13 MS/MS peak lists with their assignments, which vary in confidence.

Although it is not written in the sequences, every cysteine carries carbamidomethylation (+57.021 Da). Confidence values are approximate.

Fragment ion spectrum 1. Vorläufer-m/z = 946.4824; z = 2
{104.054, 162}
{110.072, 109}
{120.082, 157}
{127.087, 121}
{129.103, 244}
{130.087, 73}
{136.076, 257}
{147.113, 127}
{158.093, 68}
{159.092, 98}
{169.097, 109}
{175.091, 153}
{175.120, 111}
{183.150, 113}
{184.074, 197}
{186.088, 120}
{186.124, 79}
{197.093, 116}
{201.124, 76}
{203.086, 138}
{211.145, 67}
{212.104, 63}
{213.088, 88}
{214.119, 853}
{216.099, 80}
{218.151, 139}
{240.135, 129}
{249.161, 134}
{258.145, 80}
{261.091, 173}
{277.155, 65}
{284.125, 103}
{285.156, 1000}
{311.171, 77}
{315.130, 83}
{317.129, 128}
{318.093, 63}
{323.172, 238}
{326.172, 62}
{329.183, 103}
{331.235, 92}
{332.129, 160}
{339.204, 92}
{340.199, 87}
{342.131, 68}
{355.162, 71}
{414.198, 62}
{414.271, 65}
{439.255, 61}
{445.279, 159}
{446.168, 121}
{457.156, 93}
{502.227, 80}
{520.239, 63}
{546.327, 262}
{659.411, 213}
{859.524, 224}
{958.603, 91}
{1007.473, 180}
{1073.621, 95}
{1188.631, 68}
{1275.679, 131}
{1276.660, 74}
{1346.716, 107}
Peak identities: 147.113 is y1, 218.151 is y2, 331.235 is y3, 445.279 is y4, 546.327 is y5, 659.411 is y6, 859.524 is y8, 958.603 is y9, 1073.621 is y10, 1275.679 is y12, 1346.716 is y13, 214.119 is b2, 285.156 is b3, 129.103 is y1-18, 130.087 is y1-17, 201.124 is y2-17, 197.093 is b2-17, 186.124 is a2, 158.093 is int. NA-28, 175.091 is int. AM-28, 186.088 is int. NA, 203.086 is int. AM, 216.099 is int. TN, 261.091 is int. ME, 311.171 is int. LTN-18, 317.129 is int. NAM, 318.093 is int. SDD, 329.183 is int. LTN, 332.129 is int. AME, 446.168 is int. NAME, 104.054 is Imm-M
Peptide: VNAMEASDDVSLLTNLAK isolated at M+1
Chance of being right: 99%
Formula: C79H135N21O30S
Observed mass: 1890.950 Da (M+1 peak)

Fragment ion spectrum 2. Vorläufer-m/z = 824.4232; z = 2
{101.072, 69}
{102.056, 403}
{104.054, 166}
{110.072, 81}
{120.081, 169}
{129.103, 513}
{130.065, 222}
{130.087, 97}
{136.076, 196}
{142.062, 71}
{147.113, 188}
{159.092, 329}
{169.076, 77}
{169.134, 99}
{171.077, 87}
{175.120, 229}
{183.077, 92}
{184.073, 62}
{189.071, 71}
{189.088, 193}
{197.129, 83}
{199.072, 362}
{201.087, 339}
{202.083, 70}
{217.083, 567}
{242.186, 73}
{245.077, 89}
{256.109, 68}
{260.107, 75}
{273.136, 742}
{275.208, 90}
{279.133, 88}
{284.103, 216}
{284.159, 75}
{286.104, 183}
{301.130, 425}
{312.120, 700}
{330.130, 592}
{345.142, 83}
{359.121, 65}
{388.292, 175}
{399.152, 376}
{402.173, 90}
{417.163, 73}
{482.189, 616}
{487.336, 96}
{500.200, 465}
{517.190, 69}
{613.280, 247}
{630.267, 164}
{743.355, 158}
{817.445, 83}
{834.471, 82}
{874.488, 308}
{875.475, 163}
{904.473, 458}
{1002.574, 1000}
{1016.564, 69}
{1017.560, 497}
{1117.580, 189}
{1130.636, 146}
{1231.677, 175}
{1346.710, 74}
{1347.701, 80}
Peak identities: 147.113 is y1, 487.336 is y4, 1002.574 is y9, 1346.710 is y12, 301.130 is b2, 402.173 is b3, 129.103 is y1-18, 130.087 is y1-17, 284.103 is b2-17, 273.136 is a2, 345.142 is int. TQD, 101.072 is Imm-Q, 102.056 is Imm-E, 120.081 is Imm-F, 159.092 is Imm-W
Peptide: NWTQDPAAFEALRK isolated at M+1
Chance of being right: 98%
Formula: C74H111N21O22
Observed mass: 1646.832 Da (M+1 peak)

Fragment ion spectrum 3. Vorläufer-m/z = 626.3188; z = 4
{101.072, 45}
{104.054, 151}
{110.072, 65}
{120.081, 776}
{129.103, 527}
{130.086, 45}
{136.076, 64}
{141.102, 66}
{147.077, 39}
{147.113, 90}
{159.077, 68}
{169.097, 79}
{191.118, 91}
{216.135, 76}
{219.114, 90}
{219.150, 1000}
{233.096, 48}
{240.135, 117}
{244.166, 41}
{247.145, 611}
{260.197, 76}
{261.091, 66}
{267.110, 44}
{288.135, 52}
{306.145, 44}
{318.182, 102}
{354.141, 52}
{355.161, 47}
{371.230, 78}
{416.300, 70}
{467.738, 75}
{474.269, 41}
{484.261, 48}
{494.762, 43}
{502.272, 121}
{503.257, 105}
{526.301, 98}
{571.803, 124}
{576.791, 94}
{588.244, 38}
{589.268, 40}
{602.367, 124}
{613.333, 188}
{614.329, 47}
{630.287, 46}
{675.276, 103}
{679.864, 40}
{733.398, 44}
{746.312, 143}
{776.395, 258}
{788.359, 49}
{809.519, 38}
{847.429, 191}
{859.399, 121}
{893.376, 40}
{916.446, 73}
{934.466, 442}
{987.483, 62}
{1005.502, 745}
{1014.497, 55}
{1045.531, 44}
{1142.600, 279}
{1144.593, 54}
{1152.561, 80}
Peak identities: 147.113 is y1, 416.300 is y3, 602.367 is y5, 733.398 is y6, 494.762 is y9^2+, 1045.531 is y10, 1142.600 is y11, 571.803 is y11^2+, 261.091 is b2, 502.272 is b4, 129.103 is y1-18, 130.086 is y1-17, 484.261 is b4-18, 233.096 is a2, 104.054 is Imm-M
Peptide: MEKLPAADGDDSKPGPSAMGELRK isolated at M+2
Chance of being right: 90%
Formula: C104H174N30O37S2
Observed mass: 2501.246 Da (M+2 peak)

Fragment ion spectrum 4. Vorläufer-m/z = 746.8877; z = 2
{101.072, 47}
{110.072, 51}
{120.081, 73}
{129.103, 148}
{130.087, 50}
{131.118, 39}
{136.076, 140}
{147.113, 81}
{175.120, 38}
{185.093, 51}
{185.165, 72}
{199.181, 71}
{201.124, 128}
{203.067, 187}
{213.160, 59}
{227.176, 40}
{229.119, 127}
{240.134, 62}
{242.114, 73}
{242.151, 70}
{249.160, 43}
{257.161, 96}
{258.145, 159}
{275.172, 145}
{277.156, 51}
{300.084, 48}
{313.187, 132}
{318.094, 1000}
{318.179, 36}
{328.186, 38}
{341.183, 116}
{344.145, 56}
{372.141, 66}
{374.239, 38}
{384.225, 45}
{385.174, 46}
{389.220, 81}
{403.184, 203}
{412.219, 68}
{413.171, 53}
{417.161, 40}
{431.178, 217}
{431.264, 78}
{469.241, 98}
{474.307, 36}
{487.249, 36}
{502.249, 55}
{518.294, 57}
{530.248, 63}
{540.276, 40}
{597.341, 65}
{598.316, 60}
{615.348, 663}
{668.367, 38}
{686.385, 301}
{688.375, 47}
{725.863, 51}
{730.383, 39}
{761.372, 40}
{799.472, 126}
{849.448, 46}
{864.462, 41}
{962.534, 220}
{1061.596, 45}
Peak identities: 147.113 is y1, 275.172 is y2, 374.239 is y3, 431.264 is y4, 518.294 is y5, 615.348 is y6, 686.385 is y7, 799.472 is y8, 962.534 is y9, 1061.596 is y10, 203.067 is b2, 318.094 is b3, 431.178 is b4, 530.248 is b5, 129.103 is y1-18, 130.087 is y1-17, 257.161 is y2-18, 258.145 is y2-17, 597.341 is y6-18, 598.316 is y6-17, 300.084 is b3-18, 413.171 is b4-18, 403.184 is a4, 502.249 is a5, 185.093 is int. PS, 185.165 is int. LV-28, 201.124 is int. DL-28, 213.160 is int. LV, 229.119 is int. DL, 242.114 is int. PSG, 249.160 is int. YL-28, 277.156 is int. YL, 328.186 is int. DLV, 341.183 is int. PSGV, 344.145 is int. DDL, 469.241 is int. PSGVQ, 101.072 is Imm-Q, 136.076 is Imm-Y
Peptide: SDDLVYLAPSGVQK isolated at M+1
Chance of being right: 99%
Formula: C66H106N16O23
Observed mass: 1491.761 Da (M+1 peak)

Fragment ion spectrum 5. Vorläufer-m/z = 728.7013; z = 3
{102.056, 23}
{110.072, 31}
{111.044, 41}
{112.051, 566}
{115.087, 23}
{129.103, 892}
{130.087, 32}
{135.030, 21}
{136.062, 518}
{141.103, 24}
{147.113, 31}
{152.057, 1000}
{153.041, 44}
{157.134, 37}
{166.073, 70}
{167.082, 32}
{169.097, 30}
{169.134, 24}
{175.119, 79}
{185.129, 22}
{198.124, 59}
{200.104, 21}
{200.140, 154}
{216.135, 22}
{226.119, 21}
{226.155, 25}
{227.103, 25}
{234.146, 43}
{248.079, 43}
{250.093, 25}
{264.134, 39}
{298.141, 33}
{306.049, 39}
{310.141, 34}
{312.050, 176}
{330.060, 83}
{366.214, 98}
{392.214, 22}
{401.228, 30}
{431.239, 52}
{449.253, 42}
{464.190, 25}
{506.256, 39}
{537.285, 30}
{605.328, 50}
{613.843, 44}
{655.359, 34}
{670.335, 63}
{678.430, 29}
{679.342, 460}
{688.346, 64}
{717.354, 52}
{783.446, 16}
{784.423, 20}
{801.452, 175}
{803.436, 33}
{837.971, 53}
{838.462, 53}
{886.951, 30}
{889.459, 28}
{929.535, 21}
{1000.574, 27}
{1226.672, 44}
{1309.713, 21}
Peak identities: 147.113 is y1, 234.146 is y2, 392.214 is y4, 506.256 is y5, 605.328 is y6, 801.452 is y8, 401.228 is y8^2+, 929.535 is y9, 1000.574 is y10, 1226.672 is y12, 613.843 is y12^2+, 185.129 is b2, 129.103 is y1-18, 130.087 is y1-17, 216.135 is y2-18, 783.446 is y8-18, 784.423 is y8-17, 1309.713 is y13-98, 655.359 is y13-98^2+, 886.951 is y17-98^2+, 678.430 is b7-98, 157.134 is a2, 102.056 is Imm-E
Peptide: LAKPAS(ph)KT(ph)PEAKPVVNGTSK isolated at M+1
Chance of being right: 90%
Formula: C89H157N25O34P2
Observed mass: 2183.082 Da (M+1 peak)

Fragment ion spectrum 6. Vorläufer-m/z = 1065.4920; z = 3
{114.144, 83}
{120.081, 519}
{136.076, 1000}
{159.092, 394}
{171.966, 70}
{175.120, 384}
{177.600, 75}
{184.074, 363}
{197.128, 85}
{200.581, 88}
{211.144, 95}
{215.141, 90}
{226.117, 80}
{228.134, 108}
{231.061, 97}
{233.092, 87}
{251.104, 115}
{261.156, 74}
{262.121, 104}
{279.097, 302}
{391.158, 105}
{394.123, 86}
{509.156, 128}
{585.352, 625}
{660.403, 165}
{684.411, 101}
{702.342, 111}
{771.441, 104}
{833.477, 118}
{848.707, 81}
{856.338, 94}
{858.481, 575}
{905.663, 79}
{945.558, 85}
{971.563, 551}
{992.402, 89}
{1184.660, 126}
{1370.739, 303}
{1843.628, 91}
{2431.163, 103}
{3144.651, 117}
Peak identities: 175.120 is y1, 585.352 is y5, 684.411 is y6, 771.441 is y7, 858.481 is y8, 971.563 is y9, 1184.660 is y11, 1370.739 is y12, 279.097 is b2, 394.123 is b3, 509.156 is b4, 251.104 is a2, 226.117 is int. PQ, 228.134 is int. VQ, 231.061 is int. DD, 391.158 is int. QDF, 120.081 is Imm-F, 136.076 is Imm-Y, 159.092 is Imm-W
Peptide: YDDDFGGYVQDFTSN(deam)VWNVLSSVGPQKR
Chance of being right: 60%
Alternative assignments: YDDDFGGYVQDFTSNVWNVLSSVGPQKR isolated at M+1 20%; YDDDFGGYVQ(deam)DFTSNVWNVLSSVGPQKR 10%
Deamidation and a 13C precursor both add about 1 Da.
Observed mass: 3193.454 Da

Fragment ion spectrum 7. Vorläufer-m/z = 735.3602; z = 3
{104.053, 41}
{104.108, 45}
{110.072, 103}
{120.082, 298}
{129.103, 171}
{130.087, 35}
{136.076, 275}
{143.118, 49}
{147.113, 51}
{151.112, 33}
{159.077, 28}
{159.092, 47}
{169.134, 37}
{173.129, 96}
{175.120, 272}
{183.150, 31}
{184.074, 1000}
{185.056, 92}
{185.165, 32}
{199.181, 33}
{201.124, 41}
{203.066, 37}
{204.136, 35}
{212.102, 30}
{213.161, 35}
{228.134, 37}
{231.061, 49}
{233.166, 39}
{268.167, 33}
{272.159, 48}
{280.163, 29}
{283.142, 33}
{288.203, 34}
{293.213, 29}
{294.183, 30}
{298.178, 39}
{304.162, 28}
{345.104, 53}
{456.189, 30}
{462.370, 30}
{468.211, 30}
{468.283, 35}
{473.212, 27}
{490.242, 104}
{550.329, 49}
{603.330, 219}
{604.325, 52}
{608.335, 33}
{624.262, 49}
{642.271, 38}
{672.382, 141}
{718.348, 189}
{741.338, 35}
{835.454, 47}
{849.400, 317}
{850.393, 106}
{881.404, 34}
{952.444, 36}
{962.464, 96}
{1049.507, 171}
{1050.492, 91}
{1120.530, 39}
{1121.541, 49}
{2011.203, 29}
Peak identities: 175.120 is y1, 304.162 is y2, 490.242 is y3, 603.330 is y4, 718.348 is y5, 849.400 is y6, 962.464 is y7, 1049.507 is y8, 1120.530 is y9, 231.061 is b2, 345.104 is b3, 642.271 is b6, 741.338 is b7, 473.212 is y3-17, 624.262 is b6-18, 881.404 is b9-18, 952.444 is b10-18, 203.066 is a2, 272.159 is int. SAL, 280.163 is int. PTV-18, 298.178 is int. PTV, 468.283 is int. PTVVA, 104.053 is Imm-M, 159.092 is Imm-W, 1121.541 is y9 iso1
Peptide: DDNPTVVASALASLMDIWER isolated at M+1
Chance of being right: 99%
Formula: C95H151N25O33S
Observed mass: 2203.059 Da (M+1 peak)

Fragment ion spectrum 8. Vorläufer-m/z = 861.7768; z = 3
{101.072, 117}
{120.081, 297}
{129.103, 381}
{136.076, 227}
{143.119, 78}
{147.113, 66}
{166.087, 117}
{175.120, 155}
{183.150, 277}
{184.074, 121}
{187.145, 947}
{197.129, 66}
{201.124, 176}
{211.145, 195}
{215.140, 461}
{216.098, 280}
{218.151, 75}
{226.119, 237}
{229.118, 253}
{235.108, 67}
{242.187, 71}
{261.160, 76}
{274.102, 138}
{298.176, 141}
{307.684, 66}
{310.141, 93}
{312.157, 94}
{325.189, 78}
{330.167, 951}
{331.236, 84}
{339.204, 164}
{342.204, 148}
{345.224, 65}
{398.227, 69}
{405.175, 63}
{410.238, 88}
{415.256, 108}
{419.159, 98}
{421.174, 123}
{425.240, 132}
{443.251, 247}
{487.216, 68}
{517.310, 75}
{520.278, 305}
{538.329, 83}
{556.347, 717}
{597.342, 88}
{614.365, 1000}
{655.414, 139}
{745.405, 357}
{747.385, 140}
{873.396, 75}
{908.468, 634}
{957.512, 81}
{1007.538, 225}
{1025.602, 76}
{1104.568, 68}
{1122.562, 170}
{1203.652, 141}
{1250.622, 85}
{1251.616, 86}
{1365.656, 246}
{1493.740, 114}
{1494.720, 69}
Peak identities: 175.120 is y1, 345.224 is y3, 517.310 is y5, 614.365 is y6, 307.684 is y6^2+, 745.405 is y7, 908.468 is y8, 1007.538 is y9, 1122.562 is y10, 1250.622 is y11, 1365.656 is y12, 1493.740 is y13, 747.385 is y13^2+, 215.140 is b2, 330.167 is b3, 443.251 is b4, 597.342 is y6-17, 197.129 is b2-18, 312.157 is b3-18, 425.240 is b4-18, 538.329 is b5-18, 187.145 is a2, 415.256 is a4, 201.124 is int. LD-28, 229.118 is int. LD, 235.108 is int. FS, 242.187 is int. IK, 261.160 is int. LF, 274.102 is int. SGE, 342.204 is int. LDL, 421.174 is int. FSGE, 487.216 is int. KDQD, 101.072 is Imm-Q, 120.081 is Imm-F, 136.076 is Imm-Y, 1251.616 is y11 iso1
Peptide: TLDLLFSGEIKDQDVYMPTAGLR isolated at M+1
Chance of being right: 99%
Formula: C115H184N28O37S
Observed mass: 2582.309 Da (M+1 peak)

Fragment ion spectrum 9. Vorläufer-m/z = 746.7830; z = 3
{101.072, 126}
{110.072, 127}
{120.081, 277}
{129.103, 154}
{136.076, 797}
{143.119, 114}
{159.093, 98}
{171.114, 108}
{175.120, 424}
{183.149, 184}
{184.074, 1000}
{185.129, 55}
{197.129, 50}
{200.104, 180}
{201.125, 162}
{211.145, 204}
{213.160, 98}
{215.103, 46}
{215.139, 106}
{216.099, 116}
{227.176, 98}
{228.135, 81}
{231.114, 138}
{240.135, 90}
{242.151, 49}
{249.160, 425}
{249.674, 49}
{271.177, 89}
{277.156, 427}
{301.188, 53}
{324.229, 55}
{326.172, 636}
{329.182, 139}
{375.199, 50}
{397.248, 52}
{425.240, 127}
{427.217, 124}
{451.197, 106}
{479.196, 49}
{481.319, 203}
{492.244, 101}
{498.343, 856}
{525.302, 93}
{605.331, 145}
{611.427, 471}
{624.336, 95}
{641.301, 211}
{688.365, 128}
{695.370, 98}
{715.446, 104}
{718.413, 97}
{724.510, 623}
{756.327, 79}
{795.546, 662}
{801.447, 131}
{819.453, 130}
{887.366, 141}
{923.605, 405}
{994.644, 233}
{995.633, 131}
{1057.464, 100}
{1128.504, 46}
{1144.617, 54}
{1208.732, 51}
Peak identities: 175.120 is y1, 498.343 is y4, 249.674 is y4^2+, 611.427 is y5, 724.510 is y6, 795.546 is y7, 923.605 is y8, 994.644 is y9, 1208.732 is y11, 277.156 is b2, 605.331 is b6, 718.413 is b7, 819.453 is b8, 1144.617 is b11, 271.177 is y2-17, 481.319 is y4-17, 801.447 is b8-18, 249.160 is a2, 143.119 is int. VA-28, 171.114 is int. VA, 183.149 is int. PL-28, 185.129 is int. AL, 197.129 is int. LT-18, 200.104 is int. AQ, 201.125 is int. LS, 211.145 is int. PL, 215.103 is int. DV, 215.139 is int. LT, 216.099 is int. SGA, 227.176 is int. LL, 242.151 is int. GAL, 324.229 is int. LLP, 326.172 is int. PLD, 329.182 is int. LSGA, 425.240 is int. PLDV, 427.217 is int. TPLD, 624.336 is int. PLDVAQ, 101.072 is Imm-Q, 136.076 is Imm-Y
Peptide: LYLSGALTPLDVAQALLPLIR isolated at M+1
Chance of being right: 99%
Formula: C105H177N25O28
Observed mass: 2237.327 Da (M+1 peak)

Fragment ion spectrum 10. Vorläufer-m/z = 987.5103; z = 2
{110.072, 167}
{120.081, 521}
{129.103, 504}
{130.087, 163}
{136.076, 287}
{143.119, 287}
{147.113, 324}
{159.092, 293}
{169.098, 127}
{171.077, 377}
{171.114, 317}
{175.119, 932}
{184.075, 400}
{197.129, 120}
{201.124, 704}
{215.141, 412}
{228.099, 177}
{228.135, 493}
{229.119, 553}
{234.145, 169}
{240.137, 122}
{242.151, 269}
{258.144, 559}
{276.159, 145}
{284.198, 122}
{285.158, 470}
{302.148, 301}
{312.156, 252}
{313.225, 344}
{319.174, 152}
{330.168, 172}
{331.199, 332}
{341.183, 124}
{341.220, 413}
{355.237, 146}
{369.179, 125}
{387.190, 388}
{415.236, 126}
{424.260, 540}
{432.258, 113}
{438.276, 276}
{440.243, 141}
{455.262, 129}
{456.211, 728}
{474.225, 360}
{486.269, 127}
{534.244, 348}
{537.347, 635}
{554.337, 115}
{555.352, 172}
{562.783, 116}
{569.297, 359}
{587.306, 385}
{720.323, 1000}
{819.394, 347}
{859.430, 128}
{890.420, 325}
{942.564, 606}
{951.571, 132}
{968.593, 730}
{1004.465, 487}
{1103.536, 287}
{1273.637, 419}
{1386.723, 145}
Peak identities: 147.113 is y1, 276.159 is y2, 534.244 is y4, 720.323 is y5, 819.394 is y6, 890.420 is y7, 1004.465 is y8, 1103.536 is y9, 1273.637 is y11, 1386.723 is y12, 229.119 is b2, 330.168 is b3, 474.225 is b5, 587.306 is b6, 129.103 is y1-18, 130.087 is y1-17, 258.144 is y2-18, 387.190 is y3-18, 312.156 is b3-18, 456.211 is b5-18, 569.297 is b6-18, 201.124 is a2, 143.119 is int. GL-28, 171.114 is int. GL, 197.129 is int. LT-18, 215.141 is int. LT, 284.198 is int. GLL, 285.158 is int. VNA, 341.220 is int. GLLG, 159.092 is Imm-W
Peptide: DLTSGLLGLVNAVWEEEK isolated at M+1
Chance of being right: 99%
Formula: C88H141N21O30
Observed mass: 1973.006 Da (M+1 peak)

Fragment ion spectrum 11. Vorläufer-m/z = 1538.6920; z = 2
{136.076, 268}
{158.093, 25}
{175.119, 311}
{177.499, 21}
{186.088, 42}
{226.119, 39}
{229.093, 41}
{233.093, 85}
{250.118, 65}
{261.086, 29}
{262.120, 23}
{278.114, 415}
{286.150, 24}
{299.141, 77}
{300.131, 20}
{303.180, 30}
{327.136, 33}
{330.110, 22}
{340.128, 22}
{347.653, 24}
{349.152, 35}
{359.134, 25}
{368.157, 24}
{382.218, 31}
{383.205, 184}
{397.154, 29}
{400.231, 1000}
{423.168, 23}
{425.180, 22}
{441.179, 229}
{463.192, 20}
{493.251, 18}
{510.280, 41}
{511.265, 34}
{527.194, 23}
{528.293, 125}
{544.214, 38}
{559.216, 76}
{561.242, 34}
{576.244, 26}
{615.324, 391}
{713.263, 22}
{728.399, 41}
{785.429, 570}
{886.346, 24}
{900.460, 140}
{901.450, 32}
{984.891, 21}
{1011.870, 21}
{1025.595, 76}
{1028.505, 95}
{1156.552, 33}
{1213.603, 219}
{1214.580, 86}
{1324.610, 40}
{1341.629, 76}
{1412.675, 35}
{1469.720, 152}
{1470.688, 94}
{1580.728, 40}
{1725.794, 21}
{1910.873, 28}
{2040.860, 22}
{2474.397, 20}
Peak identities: 175.119 is y1, 303.180 is y2, 400.231 is y3, 528.293 is y4, 615.324 is y5, 728.399 is y6, 785.429 is y7, 900.460 is y8, 1028.505 is y9, 1156.552 is y10, 1213.603 is y11, 1341.629 is y12, 1412.675 is y13, 1469.720 is y14, 1725.794 is y16, 1910.873 is y18, 278.114 is b2, 441.179 is b3, 158.093 is y1-17, 286.150 is y2-17, 382.218 is y3-18, 383.205 is y3-17, 510.280 is y4-18, 511.265 is y4-17, 1324.610 is y12-17, 1580.728 is y15-17, 261.086 is b2-17, 423.168 is b3-18, 886.346 is b7-17, 250.118 is a2, 186.088 is int. GQ, 226.119 is int. QP, 229.093 is int. NN, 262.120 is int. NF, 299.141 is int. YY-28, 300.131 is int. GQN, 327.136 is int. YY, 349.152 is int. YGQ, 463.192 is int. YGQN, 136.076 is Imm-Y
Peptide: YNYYGQNNFGQQQGAQGQQDGLSQPQR isolated at M+2
Chance of being right: 75%
Alternative assignments: YNYYGQNN(deam)FGQQQGAQGQQDGLSQPQR isolated at M+1 5%; YNYYGQN(deam)NFGQQQGAQGQQDGLSQPQR isolated at M+1 5%
Deamidation and a 13C precursor both add about 1 Da.
Observed mass: 3075.369 Da (M+2 peak)

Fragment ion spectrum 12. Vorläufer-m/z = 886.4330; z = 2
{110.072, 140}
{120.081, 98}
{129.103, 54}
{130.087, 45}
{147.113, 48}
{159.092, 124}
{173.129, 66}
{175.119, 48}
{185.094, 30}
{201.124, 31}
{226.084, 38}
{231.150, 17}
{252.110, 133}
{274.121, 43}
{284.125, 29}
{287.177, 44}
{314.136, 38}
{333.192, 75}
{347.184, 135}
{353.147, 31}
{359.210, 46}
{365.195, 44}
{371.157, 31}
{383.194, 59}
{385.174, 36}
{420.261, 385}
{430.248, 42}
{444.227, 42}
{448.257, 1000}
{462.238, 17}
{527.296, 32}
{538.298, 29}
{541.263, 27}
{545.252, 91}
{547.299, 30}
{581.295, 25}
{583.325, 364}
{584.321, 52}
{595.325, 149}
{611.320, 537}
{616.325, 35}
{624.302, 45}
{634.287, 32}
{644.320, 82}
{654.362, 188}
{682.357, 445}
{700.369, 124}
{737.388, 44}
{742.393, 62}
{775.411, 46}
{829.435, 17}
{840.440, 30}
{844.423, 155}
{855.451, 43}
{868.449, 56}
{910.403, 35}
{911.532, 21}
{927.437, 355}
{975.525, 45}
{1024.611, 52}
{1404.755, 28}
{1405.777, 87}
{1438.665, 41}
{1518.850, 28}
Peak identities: 147.113 is y1, 333.192 is y2, 462.238 is y3, 634.287 is y5, 844.423 is y7, 545.252 is b5, 644.320 is b6, 927.437 is b9, 1438.665 is b14, 129.103 is y1-18, 130.087 is y1-17, 444.227 is y3-18, 910.403 is b9-17, 616.325 is a6, 159.092 is Imm-W
Peptide: RMGAEVPADPLGDEWK isolated at M+1
Chance of being right: 90%
Formula: C77H119N21O25S
Observed mass: 1770.851 Da (M+1 peak)

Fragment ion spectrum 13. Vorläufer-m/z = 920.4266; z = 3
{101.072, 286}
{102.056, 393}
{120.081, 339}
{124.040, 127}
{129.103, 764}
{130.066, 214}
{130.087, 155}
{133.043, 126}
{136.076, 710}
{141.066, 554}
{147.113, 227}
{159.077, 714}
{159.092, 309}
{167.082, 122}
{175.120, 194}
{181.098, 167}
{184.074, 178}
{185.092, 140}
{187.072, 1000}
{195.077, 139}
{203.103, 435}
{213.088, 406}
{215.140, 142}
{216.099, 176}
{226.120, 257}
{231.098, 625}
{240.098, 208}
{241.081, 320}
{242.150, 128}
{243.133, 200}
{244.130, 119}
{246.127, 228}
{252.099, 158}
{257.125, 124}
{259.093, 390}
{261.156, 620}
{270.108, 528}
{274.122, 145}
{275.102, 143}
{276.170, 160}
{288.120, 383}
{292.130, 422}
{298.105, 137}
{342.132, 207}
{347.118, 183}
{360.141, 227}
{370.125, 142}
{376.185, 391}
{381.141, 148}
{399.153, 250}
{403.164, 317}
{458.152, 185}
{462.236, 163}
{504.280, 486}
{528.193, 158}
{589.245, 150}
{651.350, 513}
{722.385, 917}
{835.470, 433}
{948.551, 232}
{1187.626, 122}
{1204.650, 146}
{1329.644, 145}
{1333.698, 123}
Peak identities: 147.113 is y1, 261.156 is y2, 376.185 is y3, 504.280 is y4, 651.350 is y5, 722.385 is y6, 835.470 is y7, 948.551 is y8, 187.072 is b2, 288.120 is b3, 129.103 is y1-18, 130.087 is y1-17, 244.130 is y2-17, 270.108 is b3-18, 399.153 is b4-18, 528.193 is b5-18, 159.077 is a2, 203.103 is int. ET-28, 213.088 is int. ET-18, 215.140 is int. LE-28, 231.098 is int. ET, 241.081 is int. EE-18, 242.150 is int. QL, 243.133 is int. LE, 246.127 is int. CL-28, 257.125 is int. QQ, 259.093 is int. EE, 274.122 is int. CL, 276.170 is int. FK, 292.130 is int. YQ, 342.132 is int. ETE-18, 347.118 is int. WC, 360.141 is int. ETE, 403.164 is int. CLE, 462.236 is int. AFKD, 589.245 is int. WCLE, 101.072 is Imm-Q, 102.056 is Imm-E, 120.081 is Imm-F, 133.043 is Imm-C(cam), 136.076 is Imm-Y, 159.092 is Imm-W
Peptide: GETEEEYQWCLEQQLIAFKDNK isolated at M+1
Chance of being right: 95%
Formula: C121H180N30O42S
Observed mass: 2758.258 Da (M+1 peak)

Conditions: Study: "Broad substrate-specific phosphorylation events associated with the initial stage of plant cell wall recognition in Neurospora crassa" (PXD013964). The origin of the sample is Neurospora crassa. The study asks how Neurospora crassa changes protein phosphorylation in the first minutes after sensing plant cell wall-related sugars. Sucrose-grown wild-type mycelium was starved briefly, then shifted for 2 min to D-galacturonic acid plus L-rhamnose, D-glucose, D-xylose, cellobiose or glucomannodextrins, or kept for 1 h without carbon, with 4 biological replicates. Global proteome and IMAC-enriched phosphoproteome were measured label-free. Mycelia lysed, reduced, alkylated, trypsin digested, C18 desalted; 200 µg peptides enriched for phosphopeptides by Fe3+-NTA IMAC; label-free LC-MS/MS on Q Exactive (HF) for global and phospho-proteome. Enzymatic digestion was performed using trypsin.